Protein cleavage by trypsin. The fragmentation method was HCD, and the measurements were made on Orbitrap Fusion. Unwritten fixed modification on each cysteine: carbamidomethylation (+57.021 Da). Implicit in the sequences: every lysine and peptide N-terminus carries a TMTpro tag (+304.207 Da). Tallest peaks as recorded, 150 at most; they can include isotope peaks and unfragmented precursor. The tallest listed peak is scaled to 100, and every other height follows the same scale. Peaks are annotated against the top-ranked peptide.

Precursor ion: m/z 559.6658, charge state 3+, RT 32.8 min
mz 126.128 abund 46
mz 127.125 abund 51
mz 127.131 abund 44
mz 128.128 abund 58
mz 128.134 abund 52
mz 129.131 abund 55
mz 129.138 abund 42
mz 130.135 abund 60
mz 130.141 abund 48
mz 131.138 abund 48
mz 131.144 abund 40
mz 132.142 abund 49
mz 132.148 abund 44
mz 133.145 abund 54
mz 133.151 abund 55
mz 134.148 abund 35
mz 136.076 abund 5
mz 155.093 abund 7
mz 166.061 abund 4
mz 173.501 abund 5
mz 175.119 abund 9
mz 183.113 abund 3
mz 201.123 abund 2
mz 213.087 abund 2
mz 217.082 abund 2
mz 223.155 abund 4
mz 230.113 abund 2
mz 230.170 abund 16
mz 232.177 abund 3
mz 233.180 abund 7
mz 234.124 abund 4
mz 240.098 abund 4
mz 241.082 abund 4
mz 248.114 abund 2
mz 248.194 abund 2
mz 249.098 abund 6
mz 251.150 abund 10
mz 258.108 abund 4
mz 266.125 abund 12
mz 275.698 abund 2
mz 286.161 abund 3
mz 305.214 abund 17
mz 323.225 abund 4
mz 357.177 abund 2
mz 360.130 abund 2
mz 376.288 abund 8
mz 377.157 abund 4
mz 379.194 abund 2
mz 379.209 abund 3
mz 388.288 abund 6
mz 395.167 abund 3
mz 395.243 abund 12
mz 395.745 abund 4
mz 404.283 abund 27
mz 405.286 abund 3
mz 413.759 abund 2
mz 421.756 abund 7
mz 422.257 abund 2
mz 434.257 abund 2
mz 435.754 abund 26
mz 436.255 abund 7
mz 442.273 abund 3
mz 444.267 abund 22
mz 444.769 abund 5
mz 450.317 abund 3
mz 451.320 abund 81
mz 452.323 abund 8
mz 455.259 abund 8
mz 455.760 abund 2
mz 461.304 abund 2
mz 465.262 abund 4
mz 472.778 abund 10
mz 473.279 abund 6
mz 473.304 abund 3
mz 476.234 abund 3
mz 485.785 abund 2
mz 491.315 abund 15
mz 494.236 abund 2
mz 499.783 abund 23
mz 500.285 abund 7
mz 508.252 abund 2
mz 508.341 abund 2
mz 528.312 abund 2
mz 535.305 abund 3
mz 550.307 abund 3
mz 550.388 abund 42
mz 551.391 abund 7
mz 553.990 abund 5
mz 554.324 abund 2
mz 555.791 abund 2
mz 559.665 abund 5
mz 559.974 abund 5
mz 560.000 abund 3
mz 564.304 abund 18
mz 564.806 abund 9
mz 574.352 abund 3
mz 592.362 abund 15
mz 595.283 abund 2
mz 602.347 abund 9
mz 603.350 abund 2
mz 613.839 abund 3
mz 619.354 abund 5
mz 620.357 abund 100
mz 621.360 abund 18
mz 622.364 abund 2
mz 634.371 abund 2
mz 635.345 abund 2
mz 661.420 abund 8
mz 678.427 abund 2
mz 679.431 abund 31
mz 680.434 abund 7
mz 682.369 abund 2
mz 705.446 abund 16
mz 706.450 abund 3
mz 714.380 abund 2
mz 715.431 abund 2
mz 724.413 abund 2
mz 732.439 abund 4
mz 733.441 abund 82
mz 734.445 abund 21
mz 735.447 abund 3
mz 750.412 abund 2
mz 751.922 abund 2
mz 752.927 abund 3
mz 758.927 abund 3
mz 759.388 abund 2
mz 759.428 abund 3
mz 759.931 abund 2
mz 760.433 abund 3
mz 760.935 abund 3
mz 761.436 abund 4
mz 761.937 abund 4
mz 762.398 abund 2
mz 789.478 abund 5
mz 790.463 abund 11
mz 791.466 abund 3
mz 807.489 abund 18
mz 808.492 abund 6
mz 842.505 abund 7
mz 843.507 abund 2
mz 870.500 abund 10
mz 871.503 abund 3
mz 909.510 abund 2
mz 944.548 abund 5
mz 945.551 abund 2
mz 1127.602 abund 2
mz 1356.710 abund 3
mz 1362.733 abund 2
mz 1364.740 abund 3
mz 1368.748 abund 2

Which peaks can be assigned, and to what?
tag reporter: 126.128
tag reporter: 127.125
tag reporter: 127.131
tag reporter: 128.128
tag reporter: 128.134
tag reporter: 129.131
tag reporter: 129.138
tag reporter: 130.135
tag reporter: 130.141
tag reporter: 131.138
tag reporter: 131.144
tag reporter: 132.142
tag reporter: 132.148
tag reporter: 133.145
tag reporter: 133.151
tag reporter: 134.148
internal SE: 217.082
internal LH-CO: 223.155
internal QE-CO: 230.113
internal QE-H2O: 240.098
internal LH: 251.150
internal QE: 258.108
internal HQ: 266.125
y(2)++: 275.698
tag ion: 305.214
internal QEV: 357.177
a(1): 376.288
internal HQE-H2O: 377.157
internal LHQ: 379.209
internal HQE: 395.167
y(4)-H2O++: 395.243
y(4)-H2O++ isotope: 395.745
b(1): 404.283
b(1) isotope: 405.286
b(5)++: 435.754
b(5)++ isotope: 436.255
y(1): 451.320
y(1) isotope: 452.323
y(5)++: 472.778
y(5)++ isotope: 473.279
b(2)-H2O: 473.304
b(2): 491.315
internal HQEV: 494.236
b(6)++: 499.783
b(6)++ isotope: 500.285
internal ELHQ: 508.252
y(2): 550.388
y(2) isotope: 551.391
prec-NH3+++: 553.990
prec-NH3+++ isotope: 554.324
b(7)-NH3++: 555.791
prec+++: 559.665
prec+++ isotope: 560.000
b(7)++: 564.304
b(7)++ isotope: 564.806
a(3): 592.362
b(3)-H2O: 602.347
b(3)-H2O isotope: 603.350
b(8)++: 613.839
b(3): 620.357
b(3) isotope: 621.360
b(3) 2nd isotope: 622.364
y(3)-H2O: 661.420
y(3): 679.431
y(3) isotope: 680.434
a(4): 705.446
a(4) isotope: 706.450
b(4)-H2O: 715.431
b(4): 733.441
b(4) isotope: 734.445
b(4) 2nd isotope: 735.447
y(4)-H2O: 789.478
y(4)-NH3: 790.463
y(4)-NH3 isotope: 791.466
y(4): 807.489
y(4) isotope: 808.492
a(5): 842.505
a(5) isotope: 843.507
b(5): 870.500
b(5) isotope: 871.503
y(5): 944.548
y(5) isotope: 945.551
b(7): 1127.602

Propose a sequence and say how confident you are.
VSELHQEVK (prob. 99%)